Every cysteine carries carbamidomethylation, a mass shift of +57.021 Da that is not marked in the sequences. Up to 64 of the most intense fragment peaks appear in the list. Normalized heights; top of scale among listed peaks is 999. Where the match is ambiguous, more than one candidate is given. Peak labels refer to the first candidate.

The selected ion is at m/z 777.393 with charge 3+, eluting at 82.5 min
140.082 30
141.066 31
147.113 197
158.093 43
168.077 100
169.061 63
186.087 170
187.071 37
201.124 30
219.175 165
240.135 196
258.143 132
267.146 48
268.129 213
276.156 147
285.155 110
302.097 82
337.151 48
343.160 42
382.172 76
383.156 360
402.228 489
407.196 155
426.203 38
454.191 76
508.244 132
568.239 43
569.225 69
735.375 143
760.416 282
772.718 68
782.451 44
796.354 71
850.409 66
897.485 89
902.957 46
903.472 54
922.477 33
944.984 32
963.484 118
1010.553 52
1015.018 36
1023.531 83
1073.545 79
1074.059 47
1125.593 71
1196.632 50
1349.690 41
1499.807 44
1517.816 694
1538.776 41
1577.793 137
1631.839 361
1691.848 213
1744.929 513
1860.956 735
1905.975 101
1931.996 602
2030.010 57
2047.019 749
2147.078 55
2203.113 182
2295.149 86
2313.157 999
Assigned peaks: y1 +K = 147.113, y2 +E = 276.156, y3 +M = 407.196, y4 +T = 508.244, y6 +NL = 735.375, y8 +LD = 963.484, y14 = 1631.839, y15 +I = 1744.929, b2 +QG = 186.087, b3 +V = 285.155, y2-H2O = 258.143, b2-H2O = 168.077, b2-NH3 = 169.061, b3-H2O = 267.146, b3-NH3 = 268.129, b4-H2O = 382.172, b4-NH3 = 383.156, b5-NH3 = 454.191, b6-H2O = 568.239, b6-NH3 = 569.225, b8-H2O = 796.354, b13-H2O = 1349.690, b15-H2O = 1577.793, b16-H2O = 1691.848, b17-H2O^2 = 902.957, b18-H2O = 1905.975, a2 = 158.093, internal-DA = 187.071, internal-DAD = 302.097, internal-LDN = 343.160
Interpretation: QGVDADIN[Deamidated]GLRQVLDNLTMEK
Certainty: likely
Next best: QGVDADINGLRQ[Deamidated]VLDNLTMEK, long shot
The site of the modification is ambiguous.
Organism: Homo sapiens
Measured neutral mass: 2329.157 Da

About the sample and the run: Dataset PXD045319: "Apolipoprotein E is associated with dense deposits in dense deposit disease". Origin (species): Homo sapiens. Experimental condition: material: laser-microdissected glomeruli (FFPE kidney biopsy); clinical group: C3 glomerulonephritis. The digest was prepared with trypsin.